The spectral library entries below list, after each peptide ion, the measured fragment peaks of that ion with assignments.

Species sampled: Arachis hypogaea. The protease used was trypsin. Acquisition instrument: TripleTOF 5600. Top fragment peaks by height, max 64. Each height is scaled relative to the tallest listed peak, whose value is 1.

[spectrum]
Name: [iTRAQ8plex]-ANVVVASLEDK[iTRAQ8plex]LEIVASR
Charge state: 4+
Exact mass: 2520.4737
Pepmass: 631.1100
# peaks
141.0950|0.04
143.1005|0.06
143.1183|0.03 (internal VA-CO)
145.0982|0.02
145.1086|0.03
147.1068|0.02
158.0927|0.04 (y1-NH3)
171.1123|0.03 (internal VA)
171.1469|0.02
173.1288|0.05
175.1189|0.06 (y1)
201.1833|0.14
203.1843|0.05
205.1920|0.04
215.1406|0.03 (internal LE-CO)
219.1943|0.10
221.1934|0.03
223.2010|0.03
240.1338|0.03
243.1351|0.05 (internal LE)
245.1242|0.03 (y2-NH3)
262.1505|0.03 (y2)
305.2095|0.09 (cleaved tag)
333.1873|0.08 (y3)
348.2544|0.02 (a1)
376.2460|0.24 (b1)
392.2438|0.02
394.2530|0.03
432.2563|0.10 (y4)
451.3031|0.02
462.2924|0.06 (a2)
489.2758|0.02
489.2929|0.03
490.2905|1.00 (b2)
491.3052|0.04
491.3129|0.04
505.3275|0.03
545.3398|0.16 (y5)
561.3619|0.18 (a3)
588.3461|0.03
588.3677|0.03
589.3584|0.69
589.3607|0.06 (b3)
610.3819|0.05 (y8++)
674.3826|0.18 (y6)
674.4199|0.02
688.4269|0.38
688.4300|0.05 (b4)
689.4050|0.03
691.4244|0.02
787.4542|0.05
787.4753|0.15 (y7)
787.5126|0.04
832.4677|0.07 (y12++)
915.5461|0.02 (b12-H2O++)
927.5535|0.03 (b7-H2O)
1334.7888|0.05 (y9)
1359.7279|0.02
1430.7596|0.03
1463.8290|0.08 (y10)
1576.9060|0.04 (y11)
1664.9633|0.04
1734.9670|0.10
1834.0378|0.13 (y14)
Posterior probability: 0.99